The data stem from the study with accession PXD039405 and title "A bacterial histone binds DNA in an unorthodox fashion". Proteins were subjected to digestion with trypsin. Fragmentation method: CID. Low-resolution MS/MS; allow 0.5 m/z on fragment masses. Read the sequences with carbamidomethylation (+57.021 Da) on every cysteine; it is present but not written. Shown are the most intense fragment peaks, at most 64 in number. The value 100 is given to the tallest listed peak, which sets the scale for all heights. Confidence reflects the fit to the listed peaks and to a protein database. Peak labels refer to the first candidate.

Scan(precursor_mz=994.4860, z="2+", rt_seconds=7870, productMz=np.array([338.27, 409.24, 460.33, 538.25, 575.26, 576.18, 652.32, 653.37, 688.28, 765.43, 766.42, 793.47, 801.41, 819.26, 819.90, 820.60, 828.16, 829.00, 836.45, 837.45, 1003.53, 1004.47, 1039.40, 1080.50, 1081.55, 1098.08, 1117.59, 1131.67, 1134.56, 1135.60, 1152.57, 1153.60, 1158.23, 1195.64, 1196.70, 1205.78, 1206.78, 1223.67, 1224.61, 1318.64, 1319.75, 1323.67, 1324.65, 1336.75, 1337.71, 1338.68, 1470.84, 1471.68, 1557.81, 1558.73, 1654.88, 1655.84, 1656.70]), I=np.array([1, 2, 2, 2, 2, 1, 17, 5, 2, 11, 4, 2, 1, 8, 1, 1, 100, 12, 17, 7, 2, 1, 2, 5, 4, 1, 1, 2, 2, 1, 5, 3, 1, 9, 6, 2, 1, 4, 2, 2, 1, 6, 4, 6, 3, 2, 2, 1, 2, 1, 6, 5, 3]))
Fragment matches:
y3 +AYR 409.24
y4 +E 538.25
y5 +N 652.32
y6 +I 765.43
y7 +A 836.45
y9 +ML 1080.50
y10 +D 1195.64
y11 +Q 1323.67
y12 +F 1470.84
y14 +PS 1654.88
y14++ 828.16
b7 793.47
b9 +DM 1039.40
b10 +L 1152.57
b11 +A 1223.67
b12 +I 1336.75
b10-H2O 1134.56
b12-H2O 1318.64
y5 isotope 653.37
y6 isotope 766.42
y7 isotope 837.45
b10 isotope 1153.60
y10 isotope 1196.70
b11 isotope 1224.61
y11 isotope 1324.65
b12 isotope 1337.71
y12 isotope 1471.68
y14 isotope 1655.84
Proposed peptides:
* GYLPSFQDMLAINEAYR	confident
PTMs: none | Calculated monoisotopic mass: 1986.9509 Da | Backbone bonds with an ion: 11 of 16 | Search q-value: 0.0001 | Protein: Uncharacterized protein (B9G79_04000, A0A1Z3N5P7) | Observed mass: 1986.957 Da | Order taken from the database: G1-L3, P4-S5, A15-R17